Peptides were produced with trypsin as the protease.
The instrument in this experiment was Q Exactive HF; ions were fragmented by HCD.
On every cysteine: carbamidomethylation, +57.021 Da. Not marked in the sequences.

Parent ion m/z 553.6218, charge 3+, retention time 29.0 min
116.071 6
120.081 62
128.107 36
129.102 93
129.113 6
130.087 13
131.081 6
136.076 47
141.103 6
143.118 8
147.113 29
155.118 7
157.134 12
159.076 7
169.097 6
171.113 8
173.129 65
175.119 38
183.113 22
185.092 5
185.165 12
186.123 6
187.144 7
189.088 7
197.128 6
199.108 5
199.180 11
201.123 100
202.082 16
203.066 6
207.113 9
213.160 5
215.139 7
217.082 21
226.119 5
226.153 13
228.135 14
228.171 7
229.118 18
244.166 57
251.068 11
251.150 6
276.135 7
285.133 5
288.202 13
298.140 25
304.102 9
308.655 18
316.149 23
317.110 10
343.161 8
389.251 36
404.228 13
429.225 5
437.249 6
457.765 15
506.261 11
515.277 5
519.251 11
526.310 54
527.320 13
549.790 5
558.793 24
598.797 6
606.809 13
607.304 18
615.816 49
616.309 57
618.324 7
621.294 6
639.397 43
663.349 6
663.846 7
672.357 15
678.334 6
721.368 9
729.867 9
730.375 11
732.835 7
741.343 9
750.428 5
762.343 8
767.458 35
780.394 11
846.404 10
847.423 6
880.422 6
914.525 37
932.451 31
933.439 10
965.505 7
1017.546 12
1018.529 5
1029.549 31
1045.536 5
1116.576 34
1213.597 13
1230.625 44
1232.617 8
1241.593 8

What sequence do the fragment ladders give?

At charge 3+, a precursor m/z of 553.6218 gives a neutral mass of 1657.844 Da.

y ladder, read from the C-terminal end, beginning with water plus a proton (19.018):
y1 175.119: +156.101 = R
y2 288.202: +113.083 = L/I
y3 389.251: +101.049 = T
y4 526.310: +137.059 = H
y5 639.397: +113.087 = L/I
y6 767.458: +128.061 = Q
y7 914.525: +147.067 = F
y8 1029.549: +115.024 = D
y9 1116.576: +87.027 = S
y10 1230.625: +114.049 = N
Remainder from the last y ion to MH+: 428.23 = an unread stretch

b ladder from the N-terminus, baseline proton = 1.007:
b2 201.123: +200.116 = a gap that may be L/I + S, or T + V (this step gives no order)
b3 316.149: +115.026 = D

Joining the ladders at b 316.149 and y 1230.625: 113.08 = L/I

That gives {200.116}DLNSDFQLHTLR; these steps do not settle the rest. Each L may be isoleucine.

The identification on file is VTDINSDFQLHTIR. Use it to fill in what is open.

VT accounts for the 200.116 gap (calc. 200.116).
The peptide's calculated mass is 1657.842 Da.

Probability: 99%
Fragment matches: 201.12 -> b(2), 173.13 -> a(2), 120.08 -> imm F, 526.31 -> y(4), 615.82 -> y(10)²⁺, 1230.63 -> y(10), 639.40 -> y(5), 175.12 -> y(1), 914.53 -> y(7), 389.25 -> y(3), 767.46 -> y(6), 1116.58 -> y(9), 1029.55 -> y(8), 298.14 -> b(3)-H2O, 558.79 -> y(9)²⁺, 316.15 -> b(3), 183.11 -> b(2)-H2O, 217.08 -> int TD, 607.30 -> y(10)-NH3²⁺, 229.12 -> int DI, 202.08 -> int NS, 457.77 -> y(7)²⁺, 672.36 -> y(11)²⁺, 228.14 -> int IN, 288.20 -> y(2), 606.81 -> y(10)-H2O²⁺, 1213.60 -> y(10)-NH3, 730.38 -> y(12)²⁺ M+1, 780.39 -> y(13)²⁺, 317.11 -> int NSD, 729.87 -> y(12)²⁺, 343.16 -> int DIN, 276.14 -> int FQ, 189.09 -> int TD-CO, 215.14 -> int TI, 663.85 -> y(11)-NH3²⁺, 187.14 -> int TI-CO, 663.35 -> y(11)-H2O²⁺, 251.15 -> int LH, 197.13 -> int TI-H2O, 186.12 -> y(3)-H2O²⁺, 203.07 -> int SD, 129.11 -> imm R, 750.43 -> y(6)-NH3, 549.79 -> y(9)-H2O²⁺, 515.28 -> y(8)²⁺